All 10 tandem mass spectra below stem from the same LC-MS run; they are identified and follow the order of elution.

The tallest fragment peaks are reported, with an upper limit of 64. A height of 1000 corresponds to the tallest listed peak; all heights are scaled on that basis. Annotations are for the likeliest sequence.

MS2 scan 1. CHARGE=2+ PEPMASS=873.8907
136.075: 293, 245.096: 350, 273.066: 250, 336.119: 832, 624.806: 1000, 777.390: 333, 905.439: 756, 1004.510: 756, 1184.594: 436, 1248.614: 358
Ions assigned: 136.075 [immonium Y], 245.096 [int PM[Oxidation]], 336.119 [b3], 624.806 [y11++], 777.390 [y7], 905.439 [y8], 1004.510 [y9], 1248.614 [y11]
Rank 1: YGDYPM[Oxidation]VQSQGQTTR (prob. 90%)
Elemental formula: C73H111N21O27S | Monoisotopic mass: 1745.7679 Da

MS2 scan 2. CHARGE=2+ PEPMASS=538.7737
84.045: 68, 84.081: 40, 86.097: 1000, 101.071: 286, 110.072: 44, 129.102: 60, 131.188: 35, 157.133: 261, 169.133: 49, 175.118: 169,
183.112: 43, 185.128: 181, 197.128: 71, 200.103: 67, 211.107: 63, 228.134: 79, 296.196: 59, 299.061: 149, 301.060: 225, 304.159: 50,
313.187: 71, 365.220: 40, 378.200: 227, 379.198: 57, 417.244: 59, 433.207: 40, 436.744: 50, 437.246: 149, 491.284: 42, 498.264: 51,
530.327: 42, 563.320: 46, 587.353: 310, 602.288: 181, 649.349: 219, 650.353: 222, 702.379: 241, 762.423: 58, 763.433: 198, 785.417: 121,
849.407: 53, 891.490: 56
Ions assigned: 84.045 [immonium E-H2O], 86.097 [immonium L/I], 175.118 [y1], 211.107 [b2-NH3], 228.134 [b2], 304.159 [y2], 417.244 [y3], 530.327 [y4], 587.353 [y5], 702.379 [y6], 785.417 [y7-CH4SO], 849.407 [y7]
Rank 1: LNM[Oxidation]DGLLER (prob. 99%)
Elemental formula: C44H77N13O16S | Monoisotopic mass: 1075.5332 Da
Further peaks fit a co-eluting peptide: LAQLSAISGSK [z=2] - 185.128 [b2], 313.187 [b3], 378.200 [y4], 491.284 [y5], 649.349 [y7]

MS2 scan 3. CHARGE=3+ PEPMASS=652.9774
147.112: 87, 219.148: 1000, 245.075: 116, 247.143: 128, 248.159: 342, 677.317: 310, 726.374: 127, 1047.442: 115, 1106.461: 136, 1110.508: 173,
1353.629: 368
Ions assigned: 147.112 [y1], 219.148 [a2], 245.075 [int ED], 247.143 [b2], 248.159 [y2], 677.317 [y11++], 1110.508 [y9-NH3], 1353.629 [y11]
Rank 1: FVEDLPEQEQEHLDTK (prob. 90%)
Elemental formula: C85H129N21O32 | Monoisotopic mass: 1955.9113 Da

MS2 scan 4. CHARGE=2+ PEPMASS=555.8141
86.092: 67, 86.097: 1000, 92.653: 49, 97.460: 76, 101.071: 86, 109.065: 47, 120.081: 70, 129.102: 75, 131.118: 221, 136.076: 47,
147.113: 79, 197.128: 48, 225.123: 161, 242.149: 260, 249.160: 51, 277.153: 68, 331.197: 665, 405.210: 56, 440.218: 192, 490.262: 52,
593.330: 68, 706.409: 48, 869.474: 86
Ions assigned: 86.097 [immonium L/I], 101.071 [immonium Q], 129.102 [y1-H2O], 136.076 [immonium Y], 147.113 [y1], 197.128 [int VP], 225.123 [b2-NH3], 242.149 [b2], 249.160 [int YI-CO], 277.153 [int YI], 331.197 [y3], 405.210 [b3], 440.218 [int YIY], 490.262 [y8-H2O++], 593.330 [y5], 706.409 [y6], 869.474 [y7]
Rank 1: IQYIYVPSK (prob. 99%)
Elemental formula: C54H83N11O14 | Monoisotopic mass: 1109.6121 Da

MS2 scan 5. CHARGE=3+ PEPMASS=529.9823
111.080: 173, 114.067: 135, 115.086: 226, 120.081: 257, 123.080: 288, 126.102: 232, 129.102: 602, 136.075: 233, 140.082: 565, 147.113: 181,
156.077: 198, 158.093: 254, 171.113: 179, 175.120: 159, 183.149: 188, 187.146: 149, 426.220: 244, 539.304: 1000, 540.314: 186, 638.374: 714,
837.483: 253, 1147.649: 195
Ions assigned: 115.086 [a2], 158.093 [y1-NH3], 171.113 [int GI], 175.120 [y1], 426.220 [y3], 539.304 [y4], 638.374 [y5], 837.483 [b9], 1147.649 [y10]
Rank 1: AAGIKPIADIVINHR (prob. 90%)
Elemental formula: C71H122N22O19 | Monoisotopic mass: 1586.9257 Da

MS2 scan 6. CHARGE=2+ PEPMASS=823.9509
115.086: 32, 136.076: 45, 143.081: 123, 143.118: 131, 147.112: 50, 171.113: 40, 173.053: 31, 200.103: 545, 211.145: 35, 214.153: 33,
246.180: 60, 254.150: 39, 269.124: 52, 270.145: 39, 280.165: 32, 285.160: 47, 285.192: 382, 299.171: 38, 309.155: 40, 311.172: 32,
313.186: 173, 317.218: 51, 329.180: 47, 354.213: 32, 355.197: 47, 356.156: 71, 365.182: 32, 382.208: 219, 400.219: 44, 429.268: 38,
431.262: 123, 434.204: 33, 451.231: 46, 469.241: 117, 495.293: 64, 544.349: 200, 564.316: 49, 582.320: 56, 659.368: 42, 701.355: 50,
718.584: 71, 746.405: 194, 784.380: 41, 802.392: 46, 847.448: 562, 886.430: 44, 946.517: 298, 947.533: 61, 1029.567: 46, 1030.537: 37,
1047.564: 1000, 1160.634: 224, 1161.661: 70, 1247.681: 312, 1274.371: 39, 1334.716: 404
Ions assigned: 115.086 [a2], 143.081 [b2], 143.118 [int GL-CO], 147.112 [y1], 171.113 [int GL], 200.103 [b3], 246.180 [y2], 285.192 [a4], 299.171 [int INA], 313.186 [b4], 317.218 [y3], 329.180 [int AGLS], 382.208 [b5-H2O], 400.219 [b5], 431.262 [y4], 469.241 [b6-H2O], 544.349 [y5], 582.320 [b7-H2O], 659.368 [y6], 746.405 [y7], 847.448 [y8], 946.517 [y9], 1030.537 [y10-NH3], 1047.564 [y10], 1247.681 [y12], 1334.716 [y13]
Rank 1: AAGLSSITVTSDINAVK (prob. 99%)
Elemental formula: C70H123N19O26 | Monoisotopic mass: 1645.8887 Da

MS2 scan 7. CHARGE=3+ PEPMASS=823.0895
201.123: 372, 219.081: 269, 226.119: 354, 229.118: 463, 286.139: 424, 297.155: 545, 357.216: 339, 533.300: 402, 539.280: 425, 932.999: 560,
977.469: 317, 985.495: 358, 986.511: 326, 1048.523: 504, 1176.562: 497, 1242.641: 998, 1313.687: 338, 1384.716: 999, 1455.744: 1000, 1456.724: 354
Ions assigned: 201.123 [a2], 219.081 [int AM[Oxidation]], 226.119 [int PGA], 229.118 [b2], 286.139 [b3], 297.155 [int PGAA], 533.300 [y5], 539.280 [b6-CH4SO], 932.999 [y20++], 985.495 [y9], 1242.641 [y12], 1313.687 [y13], 1384.716 [y14], 1455.744 [y15]
Rank 1: VEGVAM[Oxidation]PGAAIAAAGTVTHVDLTGSR (prob. 90%)
Elemental formula: C104H175N31O36S | Monoisotopic mass: 2466.2537 Da

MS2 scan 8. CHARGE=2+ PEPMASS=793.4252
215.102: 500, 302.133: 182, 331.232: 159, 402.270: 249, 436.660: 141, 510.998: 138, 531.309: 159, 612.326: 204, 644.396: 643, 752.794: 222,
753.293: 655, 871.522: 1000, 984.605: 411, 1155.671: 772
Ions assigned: 215.102 [b2], 302.133 [b3], 331.232 [y3], 402.270 [y4], 531.309 [y5], 644.396 [y6], 871.522 [y8], 984.605 [y9], 1155.671 [y11]
Rank 1: VDSEGNINIIEAAIK (prob. 99%)
Elemental formula: C68H116N18O25 | Monoisotopic mass: 1584.8359 Da

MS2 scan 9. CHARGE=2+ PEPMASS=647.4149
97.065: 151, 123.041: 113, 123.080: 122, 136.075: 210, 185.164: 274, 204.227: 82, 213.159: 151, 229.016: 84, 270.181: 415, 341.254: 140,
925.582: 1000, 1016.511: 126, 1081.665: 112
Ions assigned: 185.164 [a2], 213.159 [b2], 270.181 [b3], 925.582 [y8], 1081.665 [y10]
Rank 1: LVGVPVITVQLR (prob. 90%)
Elemental formula: C60H108N16O15 | Monoisotopic mass: 1292.8180 Da

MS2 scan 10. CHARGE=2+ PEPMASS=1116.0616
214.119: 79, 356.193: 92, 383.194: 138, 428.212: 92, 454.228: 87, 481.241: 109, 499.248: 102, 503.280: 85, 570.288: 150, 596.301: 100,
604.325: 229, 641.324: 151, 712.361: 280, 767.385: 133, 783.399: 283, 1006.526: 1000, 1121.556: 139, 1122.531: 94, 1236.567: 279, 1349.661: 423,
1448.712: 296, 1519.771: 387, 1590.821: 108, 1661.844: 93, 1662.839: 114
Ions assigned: 214.119 [int AAA], 428.212 [b5], 481.241 [b6-H2O], 499.248 [b6], 503.280 [y4], 570.288 [b7], 604.325 [y5], 641.324 [b8], 712.361 [b9], 767.385 [y6], 783.399 [b10], 1006.526 [y9], 1121.556 [y10], 1236.567 [y11], 1349.661 [y12], 1448.712 [y13], 1519.771 [y14], 1590.821 [y15], 1661.844 [y16], 1662.839 [y16 13C]
Rank 1: AGLDAAAAAAVLDDPAAYTEQVK (prob. 99%)
Elemental formula: C97H155N25O35 | Monoisotopic mass: 2230.1117 Da

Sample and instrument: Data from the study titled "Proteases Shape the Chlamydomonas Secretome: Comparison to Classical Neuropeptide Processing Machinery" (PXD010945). The origin of the sample is Chlamydomonas reinhardtii. Experimental condition: material: soluble secretome of mating gametes; extract: SDS-PAGE gel slice, tryptic digest. Protein cleavage by trypsin. The data come from Orbitrap Fusion.